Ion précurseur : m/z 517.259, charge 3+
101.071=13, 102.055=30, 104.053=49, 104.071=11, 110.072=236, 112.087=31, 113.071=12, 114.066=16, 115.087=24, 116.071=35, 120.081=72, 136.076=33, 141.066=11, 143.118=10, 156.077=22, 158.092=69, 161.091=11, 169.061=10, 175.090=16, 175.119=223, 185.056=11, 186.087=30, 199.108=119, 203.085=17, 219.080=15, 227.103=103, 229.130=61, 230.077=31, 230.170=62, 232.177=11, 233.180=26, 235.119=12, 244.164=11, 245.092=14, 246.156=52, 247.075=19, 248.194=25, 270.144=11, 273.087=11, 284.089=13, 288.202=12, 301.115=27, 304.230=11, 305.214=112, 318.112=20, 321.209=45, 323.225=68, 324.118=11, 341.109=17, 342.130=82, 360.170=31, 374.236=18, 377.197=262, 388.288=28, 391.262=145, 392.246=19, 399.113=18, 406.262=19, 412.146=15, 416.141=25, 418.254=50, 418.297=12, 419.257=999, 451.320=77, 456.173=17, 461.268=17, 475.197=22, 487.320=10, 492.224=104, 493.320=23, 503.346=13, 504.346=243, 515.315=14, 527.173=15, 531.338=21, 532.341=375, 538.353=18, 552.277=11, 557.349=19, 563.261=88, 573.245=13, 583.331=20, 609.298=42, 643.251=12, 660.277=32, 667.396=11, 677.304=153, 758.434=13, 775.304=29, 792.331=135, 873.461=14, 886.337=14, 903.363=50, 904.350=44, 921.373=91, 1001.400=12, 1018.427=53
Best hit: [+304.2071]-NIPEDNADMAR, almost certain, 99%
Mods: a TMTpro tag on the N-terminus; Formula: C57[13C]7H105N17[15N]2O23S; Theoretical neutral mass: 1548.7527 Da; Explained intensity: 75%; Bonds covered: 10 of 10; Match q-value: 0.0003; Observed mass: 1548.755 Da
Annotation: {"y1 +R": 175.119, "y2 +A": 246.156, "y3 +M": 377.197, "y4 +D": 492.224, "y5 +A": 563.261, "y6 +N": 677.304, "y7 +D": 792.331, "y8 +E": 921.373, "y9 +P": 1018.427, "b1 +[+304.2071]-N": 419.257, "b2 +I": 532.341, "b4 +PE": 758.434, "b5 +D": 873.461, "y1-NH3": 158.092, "y2-NH3": 229.130, "y3-NH3": 360.170, "y4-NH3": 475.197, "y6-NH3": 660.277, "y7-NH3": 775.304, "y8-H2O": 903.363, "y8-NH3": 904.350, "y9-NH3": 1001.400, "b2-NH3": 515.315, "a1": 391.262, "a2": 504.346, "internal MA-CO": 175.090, "internal NA": 186.087, "internal PE-CO": 199.108, "internal MA": 203.085, "internal DM-CO": 219.080, "internal PE": 227.103, "internal DN": 230.077, "internal DM": 247.075, "internal DNA": 301.115, "internal ADM": 318.112, "internal PED-H2O": 324.118, "internal PED": 342.130, "internal DNAD": 416.141, "internal PEDN": 456.173, "imm. E": 102.055, "imm. M": 104.053, "imm. R-NH3": 112.087, "tag ion": 305.214}

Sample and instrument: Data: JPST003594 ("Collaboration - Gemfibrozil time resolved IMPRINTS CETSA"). The sample material stems from Homo sapiens. Experimental condition: strain: PC3; fraction: 18. The sample was digested using trypsin. Fragmentation by HCD; spectra measured on Q Exactive.